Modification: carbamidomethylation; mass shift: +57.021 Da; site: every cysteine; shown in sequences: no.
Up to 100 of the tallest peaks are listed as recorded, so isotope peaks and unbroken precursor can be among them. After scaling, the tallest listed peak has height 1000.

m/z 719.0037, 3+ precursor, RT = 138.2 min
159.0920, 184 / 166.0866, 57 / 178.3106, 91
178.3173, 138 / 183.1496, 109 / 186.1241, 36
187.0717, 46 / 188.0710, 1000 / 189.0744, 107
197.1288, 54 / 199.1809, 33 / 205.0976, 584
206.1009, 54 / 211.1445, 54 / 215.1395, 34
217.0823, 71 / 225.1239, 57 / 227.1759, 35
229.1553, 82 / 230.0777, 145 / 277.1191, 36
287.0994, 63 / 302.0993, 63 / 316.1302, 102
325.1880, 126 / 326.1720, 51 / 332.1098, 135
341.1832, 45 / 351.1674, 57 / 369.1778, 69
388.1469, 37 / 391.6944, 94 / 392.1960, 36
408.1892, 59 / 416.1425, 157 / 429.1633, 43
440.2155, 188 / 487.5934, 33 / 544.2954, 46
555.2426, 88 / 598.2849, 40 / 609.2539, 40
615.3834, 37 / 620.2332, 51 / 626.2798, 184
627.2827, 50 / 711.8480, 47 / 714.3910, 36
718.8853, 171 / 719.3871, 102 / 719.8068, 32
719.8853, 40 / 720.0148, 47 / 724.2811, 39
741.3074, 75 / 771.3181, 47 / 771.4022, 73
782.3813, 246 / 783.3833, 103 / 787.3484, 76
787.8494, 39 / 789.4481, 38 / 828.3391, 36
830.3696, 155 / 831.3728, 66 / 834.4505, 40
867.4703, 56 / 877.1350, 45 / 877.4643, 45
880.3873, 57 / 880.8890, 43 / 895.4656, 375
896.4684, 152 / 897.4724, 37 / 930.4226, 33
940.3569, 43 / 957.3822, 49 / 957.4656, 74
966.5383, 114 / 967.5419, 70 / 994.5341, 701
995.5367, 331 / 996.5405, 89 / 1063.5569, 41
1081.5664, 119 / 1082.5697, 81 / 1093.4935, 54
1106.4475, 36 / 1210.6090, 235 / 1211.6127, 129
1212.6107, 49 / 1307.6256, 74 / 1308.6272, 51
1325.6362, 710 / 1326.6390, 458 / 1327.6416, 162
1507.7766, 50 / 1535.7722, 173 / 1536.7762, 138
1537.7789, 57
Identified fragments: b(13) (1325.6362), b(10) (994.5341), y(1) (205.0976), b(13) isotope (1326.6390), b(9) (895.4656), b(10) isotope (995.5367), b(8) (782.3813), b(12) (1210.6090), int. DPIN (440.2155), Imm-W (159.0920), b(7) (626.2798), b(15) (1535.7722), b(13) 2nd isotope (1327.6416), int. NDGE (416.1425), y(7) (830.3696), b(9) isotope (896.4684), int. ND (230.0777), b(15) isotope (1536.7762), int. SED (332.1098), b(12) isotope (1211.6127), int. PIN (325.1880), b(11) (1081.5664), a(10) (966.5383), int. PI-CO (183.1496), b(8) isotope (783.3833), y(2)-H2O (316.1302), b(8)++ (391.6944), b(10) 2nd isotope (996.5405), b(6) (555.2426), b(11) isotope (1082.5697), b(13)-H2O (1307.6256), int. SE (217.0823), a(10) isotope (967.5419), b(4) (369.1778), y(7) isotope (831.3728), int. DGE (302.0993), int. NDG (287.0994), b(5)-H2O (408.1892), b(15) 2nd isotope (1537.7789), b(2) (225.1239), b(4)-H2O (351.1674), a(9) (867.4703), y(1) isotope (206.1009), a(2) (197.1288), int. PI (211.1445), y(5) (620.2332), b(13)-H2O isotope (1308.6272), int. DPI (326.1720), b(7) isotope (627.2827), a(15) (1507.7766), b(12) 2nd isotope (1212.6107), b(14)++ (711.8480), int. GE (187.0717), a(4) (341.1832), int. SEDP (429.1633), b(11)-H2O (1063.5569), a(7) (598.2849), b(7)-NH3 (609.2539), b(9) 2nd isotope (897.4724), b(8)++ isotope (392.1960)
Hits: {"[Gln->pyro-Glu]-QLGSGEARLVSEDPINDGEW": 0.99}
Modifications: cyclisation to pyroglutamate on the N-terminus; Elemental formula: C92H139N25O35; Calculated mass: 2153.9865 Da; Precursor mass error: +1.3 ppm; Bond coverage: 13 of 19; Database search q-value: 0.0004; Protein: Basement membrane-specific heparan sulfate proteoglycan core protein (HSPG2, P98160); Taxon: Homo sapiens; Measured neutral mass: 2153.989 Da

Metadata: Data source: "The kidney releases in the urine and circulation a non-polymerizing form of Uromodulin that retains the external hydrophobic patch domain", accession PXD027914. The sample under study is from Homo sapiens. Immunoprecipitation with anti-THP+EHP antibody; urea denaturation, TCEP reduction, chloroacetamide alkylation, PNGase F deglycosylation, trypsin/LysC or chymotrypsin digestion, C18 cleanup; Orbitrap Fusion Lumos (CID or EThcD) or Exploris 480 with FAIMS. The sample: method: Orbitrap Fusion Lumos, chymotrypsin digest, EThcD. The peptides come from proteins digested with chymotrypsin. Fragmentation was done with HCD.